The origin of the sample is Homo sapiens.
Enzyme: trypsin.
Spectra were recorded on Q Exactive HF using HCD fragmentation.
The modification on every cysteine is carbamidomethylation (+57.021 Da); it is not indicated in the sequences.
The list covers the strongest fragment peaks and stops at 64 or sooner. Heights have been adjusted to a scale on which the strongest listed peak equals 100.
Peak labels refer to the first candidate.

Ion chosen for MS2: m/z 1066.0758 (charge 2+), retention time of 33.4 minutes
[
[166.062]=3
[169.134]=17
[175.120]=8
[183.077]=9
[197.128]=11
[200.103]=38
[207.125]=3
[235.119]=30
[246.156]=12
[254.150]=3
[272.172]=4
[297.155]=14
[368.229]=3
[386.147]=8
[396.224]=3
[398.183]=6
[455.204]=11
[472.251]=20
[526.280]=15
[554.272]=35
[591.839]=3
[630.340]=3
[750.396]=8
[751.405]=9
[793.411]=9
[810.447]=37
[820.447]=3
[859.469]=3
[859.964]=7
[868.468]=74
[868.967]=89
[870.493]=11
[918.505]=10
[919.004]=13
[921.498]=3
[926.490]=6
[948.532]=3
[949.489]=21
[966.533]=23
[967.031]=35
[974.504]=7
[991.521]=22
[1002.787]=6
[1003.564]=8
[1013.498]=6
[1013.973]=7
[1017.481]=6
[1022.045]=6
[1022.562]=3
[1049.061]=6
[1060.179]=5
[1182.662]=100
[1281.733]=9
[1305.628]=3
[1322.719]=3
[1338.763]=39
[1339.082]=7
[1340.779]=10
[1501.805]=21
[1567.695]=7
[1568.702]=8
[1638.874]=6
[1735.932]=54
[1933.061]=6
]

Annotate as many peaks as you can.
- y1, 175.120
- y2, 246.156
- y4, 472.251
- y7, 810.447
- y10, 1182.662
- y10^2, 591.839
- y11, 1281.733
- y12, 1338.763
- y13, 1501.805
- y13^2, 751.405
- y14, 1638.874
- y15, 1735.932
- y15^2, 868.468
- y17^2, 966.533
- b2, 200.103
- b3, 297.155
- b4, 396.224
- b6, 630.340
- b9, 949.489
- y15-H2O^2, 859.469
- y18-NH3^2, 1022.045
- b2-NH3, 183.077
- a4, 368.229
- a9, 921.498
- internal-PV-CO, 169.134
- internal-PV, 197.128
- internal-PH-CO, 207.125
- internal-PH, 235.119
- internal-GVP, 254.150
- internal-PHY, 398.183
- internal-PHYG, 455.204
- internal-PHYGV, 554.272
- y15^2 iso1, 868.967
- y17^2 iso1, 967.031

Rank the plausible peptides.
1. AQPVPHYGVPFKPQIPEAR (very strong)

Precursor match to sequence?
That is an error of -0.2 ppm, since the calculated m/z is 1066.0760.

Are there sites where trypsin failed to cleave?
No site was missed.